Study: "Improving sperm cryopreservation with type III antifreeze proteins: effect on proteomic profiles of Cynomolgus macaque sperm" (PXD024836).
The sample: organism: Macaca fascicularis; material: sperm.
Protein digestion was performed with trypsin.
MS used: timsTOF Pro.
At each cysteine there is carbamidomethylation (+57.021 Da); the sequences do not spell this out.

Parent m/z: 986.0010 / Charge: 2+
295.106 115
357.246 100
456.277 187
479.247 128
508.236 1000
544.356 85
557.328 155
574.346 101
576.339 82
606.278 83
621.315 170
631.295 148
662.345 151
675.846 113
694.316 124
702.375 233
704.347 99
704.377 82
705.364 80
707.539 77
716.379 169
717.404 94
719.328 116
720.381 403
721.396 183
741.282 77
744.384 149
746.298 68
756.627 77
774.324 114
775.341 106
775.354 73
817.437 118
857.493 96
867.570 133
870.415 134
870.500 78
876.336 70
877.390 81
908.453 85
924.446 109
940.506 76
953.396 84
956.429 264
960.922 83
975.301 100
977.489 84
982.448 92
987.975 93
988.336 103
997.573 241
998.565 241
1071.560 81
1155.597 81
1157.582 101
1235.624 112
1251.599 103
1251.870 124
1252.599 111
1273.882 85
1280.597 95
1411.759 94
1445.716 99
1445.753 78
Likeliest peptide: TLLQTYPVVSM[Oxidation]TLPQTY (prob. 0.90)
Chemical formula: C90H143N19O28S
Monoisotopic mass: 1970.0071 Da
Mass error: -9.9 ppm
Matched intensity: 38%
Bonds covered: 7 of 16
Neutral mass: 1969.987 Da
Order not shown by the fragments: T1-Q4, S10-T12, P14-Y17
Marked peaks:
  508.236 y(4)
  621.315 y(5)
  956.429 y(8)
  1251.599 y(11)
  456.277 b(4)
  557.328 b(5)
  720.381 b(6)
  817.437 b(7)
  704.347 y(6)-H2O
  702.375 b(6)-H2O
  997.573 b(9)-H2O
  1445.753 b(13)-H2O
  977.489 precursor-NH3++
  1252.599 y(11) M+1